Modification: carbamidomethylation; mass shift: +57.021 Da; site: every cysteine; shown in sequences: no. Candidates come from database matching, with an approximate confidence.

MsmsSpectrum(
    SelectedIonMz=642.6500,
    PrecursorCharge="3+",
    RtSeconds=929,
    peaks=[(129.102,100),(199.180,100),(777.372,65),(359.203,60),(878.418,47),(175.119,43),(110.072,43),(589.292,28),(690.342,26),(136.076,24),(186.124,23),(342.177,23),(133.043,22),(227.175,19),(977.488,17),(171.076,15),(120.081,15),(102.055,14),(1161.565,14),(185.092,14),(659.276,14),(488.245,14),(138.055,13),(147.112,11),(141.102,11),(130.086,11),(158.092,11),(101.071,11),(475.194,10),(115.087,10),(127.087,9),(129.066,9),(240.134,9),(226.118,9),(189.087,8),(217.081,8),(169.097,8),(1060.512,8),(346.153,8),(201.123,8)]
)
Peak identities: 102.055 is Imm-E | 133.043 is Imm-C(cam) | 158.092 is y1-NH3 | 171.076 is internal-TS-H2O | 175.119 is y1 | 185.092 is internal-PS | 186.124 is internal-GK | 189.087 is internal-TS | 199.180 is a2 | 201.123 is internal-VT | 227.175 is b2 | 342.177 is y3-NH3 | 346.153 is internal-CGK | 359.203 is y3 | 475.194 is internal-CGKE | 488.245 is y4 | 589.292 is y5 | 690.342 is y6 | 777.372 is y7 | 878.418 is y8 | 977.488 is y9 | 1161.565 is y11-CH4SO
Peptide: LLCGKETM(ox)VTSTTEPSR
Confidence: 0.99
Alternatives: n/a
Mods: oxidation on M8; Calculated monoisotopic mass: 1924.9234 Da; Precursor error: +2.5 ppm; Matched intensity: 65%; Bond coverage: 9 of 16; Species: Homo sapiens; Measured neutral mass: 1924.928 Da; Stretches of unproven order: C3-M8, P15-S16

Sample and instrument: The sample was obtained from Homo sapiens. Proteolytic enzyme: trypsin. MS2 fragmentation method: HCD.